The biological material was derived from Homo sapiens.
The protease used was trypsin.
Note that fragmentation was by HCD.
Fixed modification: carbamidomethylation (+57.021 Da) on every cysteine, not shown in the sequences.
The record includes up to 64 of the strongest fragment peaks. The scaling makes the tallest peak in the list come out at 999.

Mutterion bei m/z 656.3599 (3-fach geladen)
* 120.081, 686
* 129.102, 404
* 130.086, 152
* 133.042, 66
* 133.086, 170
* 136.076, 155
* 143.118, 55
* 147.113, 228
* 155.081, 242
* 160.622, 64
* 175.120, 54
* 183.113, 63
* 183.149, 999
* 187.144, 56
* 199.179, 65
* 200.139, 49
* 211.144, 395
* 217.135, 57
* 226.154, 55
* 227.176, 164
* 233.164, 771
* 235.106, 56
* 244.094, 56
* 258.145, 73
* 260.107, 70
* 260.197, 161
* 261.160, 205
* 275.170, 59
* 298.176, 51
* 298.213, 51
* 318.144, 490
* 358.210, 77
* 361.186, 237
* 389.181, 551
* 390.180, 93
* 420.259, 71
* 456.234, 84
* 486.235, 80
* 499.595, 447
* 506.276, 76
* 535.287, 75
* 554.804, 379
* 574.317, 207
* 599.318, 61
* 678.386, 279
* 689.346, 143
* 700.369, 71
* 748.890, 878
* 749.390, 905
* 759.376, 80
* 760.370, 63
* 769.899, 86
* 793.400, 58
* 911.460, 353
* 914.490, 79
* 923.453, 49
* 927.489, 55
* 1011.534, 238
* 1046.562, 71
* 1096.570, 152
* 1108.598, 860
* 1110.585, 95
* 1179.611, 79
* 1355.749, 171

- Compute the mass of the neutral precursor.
  The calculation (m/z − 1.00728) × 3 returns 1966.058 Da.

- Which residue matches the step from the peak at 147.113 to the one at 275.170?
  The gap comes to 128.057. The residue that fits is glutamine (Q), residue mass 128.059.

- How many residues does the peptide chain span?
  Residues: 18.

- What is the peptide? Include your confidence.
  LFPLPGYAPPPKN(deam)GIEQK
Confidence: almost certain, 99%

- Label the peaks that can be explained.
  y1 = 147.113, y2 = 275.170, y5 = 574.317, y6 = 689.346, y8 = 914.490, y9 = 1011.534, y9(2+) = 506.276, y10 = 1108.598, y10(2+) = 554.804, y13(2+) = 700.369, y14(2+) = 748.890, y17(2+) = 927.489, b2 = 261.160, b3 = 358.210, y1-H2O = 129.102, y1-NH3 = 130.086, y2-NH3 = 258.145, a2 = 233.164, internal-PG = 155.081, internal-PL-CO = 183.149, internal-PL = 211.144, internal-PK = 226.154, internal-YA = 235.106, internal-PGY = 318.144, internal-PGYA = 389.181, internal-PPPK = 420.259, internal-PGYAP = 486.235, internal-PPPKN(deam) = 535.287, internal-PLPGYA = 599.318, immonium F = 120.081, immonium Y = 136.076, y14(2+)+i = 749.390

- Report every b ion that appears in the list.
  b2 and b3.

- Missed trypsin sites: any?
  The count is 1, after K12.

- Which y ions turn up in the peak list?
  y1, y2, y5, y6, y8, y9, y10, y13, y14 and y17.